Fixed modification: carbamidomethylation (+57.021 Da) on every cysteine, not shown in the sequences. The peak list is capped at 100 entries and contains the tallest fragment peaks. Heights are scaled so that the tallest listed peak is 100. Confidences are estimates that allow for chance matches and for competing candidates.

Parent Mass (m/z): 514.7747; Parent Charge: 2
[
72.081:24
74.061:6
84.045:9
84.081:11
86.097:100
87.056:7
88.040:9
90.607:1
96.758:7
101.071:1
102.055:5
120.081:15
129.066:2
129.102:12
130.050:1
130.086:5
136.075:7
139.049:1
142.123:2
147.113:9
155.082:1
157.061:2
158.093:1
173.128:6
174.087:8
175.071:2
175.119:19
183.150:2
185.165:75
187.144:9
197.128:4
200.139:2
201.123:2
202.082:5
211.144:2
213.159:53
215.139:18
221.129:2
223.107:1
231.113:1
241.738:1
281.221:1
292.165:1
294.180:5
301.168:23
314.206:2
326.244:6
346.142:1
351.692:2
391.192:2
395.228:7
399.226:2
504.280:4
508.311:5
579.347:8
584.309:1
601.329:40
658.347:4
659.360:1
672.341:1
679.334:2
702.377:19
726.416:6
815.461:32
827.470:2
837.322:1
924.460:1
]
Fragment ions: 147.113 y_1 +K, 294.180 y_2 +F, 395.228 y_3 +T, 508.311 y_4 +I, 579.347 y_5 +A, 726.416 y_6 +F, 827.470 y_7 +T, 202.082 b_2 +NS, 129.102 y_1-H2O, 130.086 y_1-NH3, 87.056 a_1, 174.087 a_2, 74.061 Imm-T, 84.081 Imm-K-NH3, 86.097 Imm-L/I, 120.081 Imm-F
Suggested sequence: NSTFAITFK - 99%
Chemical formula: C48H73N11O14
Theoretical neutral mass: 1027.5338 Da
Precursor error: +1.0 ppm
Intensity explained: 33%
Backbone bonds with an ion: 7 of 8
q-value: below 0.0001
Source protein: Transketolase (TRIADDRAFT_37809, B3S0U4)
Observed mass: 1027.535 Da
Looks chimeric with: LVITPLTDR, 2+, precursor 514.31. Ions: 175.119 y_1, 213.159 b_2, 326.244 b_3, 391.192 y_3, 504.280 y_4, 601.329 y_5, 702.377 y_6, 815.461 y_7

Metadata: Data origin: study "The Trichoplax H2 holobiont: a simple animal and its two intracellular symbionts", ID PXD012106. Organism(s): Trichoplax sp. H2. The sample: material: whole animals. Proteolytic enzyme: trypsin. Recorded with HCD fragmentation (instrument: Q Exactive).